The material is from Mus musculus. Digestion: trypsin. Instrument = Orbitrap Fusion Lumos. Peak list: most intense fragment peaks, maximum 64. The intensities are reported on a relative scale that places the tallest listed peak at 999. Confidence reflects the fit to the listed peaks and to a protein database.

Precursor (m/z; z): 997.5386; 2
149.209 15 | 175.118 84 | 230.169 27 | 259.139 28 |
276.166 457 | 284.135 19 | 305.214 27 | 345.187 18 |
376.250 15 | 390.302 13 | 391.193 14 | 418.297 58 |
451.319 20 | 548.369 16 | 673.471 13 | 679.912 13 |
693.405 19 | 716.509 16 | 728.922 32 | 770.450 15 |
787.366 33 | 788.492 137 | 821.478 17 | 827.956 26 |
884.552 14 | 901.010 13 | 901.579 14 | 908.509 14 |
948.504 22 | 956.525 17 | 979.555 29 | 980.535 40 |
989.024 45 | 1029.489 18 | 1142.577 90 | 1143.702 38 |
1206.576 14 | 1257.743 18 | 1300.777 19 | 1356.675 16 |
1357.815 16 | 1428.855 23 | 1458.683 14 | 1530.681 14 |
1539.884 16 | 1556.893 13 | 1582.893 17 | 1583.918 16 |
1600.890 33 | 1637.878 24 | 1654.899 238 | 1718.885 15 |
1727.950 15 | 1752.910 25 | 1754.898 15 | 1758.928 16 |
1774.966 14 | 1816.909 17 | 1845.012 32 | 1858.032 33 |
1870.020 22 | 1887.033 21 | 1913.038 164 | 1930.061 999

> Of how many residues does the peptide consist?
Number of residues: 14.

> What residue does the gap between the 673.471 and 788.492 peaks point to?
Gap of 115.021 observed, consistent with residue mass 115.027 for aspartate (D).

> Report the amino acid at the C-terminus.
The residue is arginine (R).

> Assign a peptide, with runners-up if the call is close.
1. (tmtpro)-IRVDILENQAM(ox)DTR (firm)

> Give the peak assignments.
175.118 y1 | 276.166 y2 | 391.193 y3 | 1206.576 y10 | 418.297 b1 | 673.471 b3 | 788.492 b4 | 901.579 b5 | 1143.702 b7 | 1257.743 b8 | 693.405 b9++ | 728.922 b10++ | 259.139 y2-NH3 | 787.366 y7-CH4SO | 1029.489 y9-CH4SO | 1142.577 y10-CH4SO | 1356.675 y12-CH4SO | 884.552 b5-NH3 | 1539.884 b11-CH4SO | 1654.899 b12-CH4SO | 390.302 a1 | 989.024 precursor-NH3++ | 305.214 tag ion

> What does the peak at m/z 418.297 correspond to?
mz=418.297; ion=b1; description=the first residue (I), charge 1+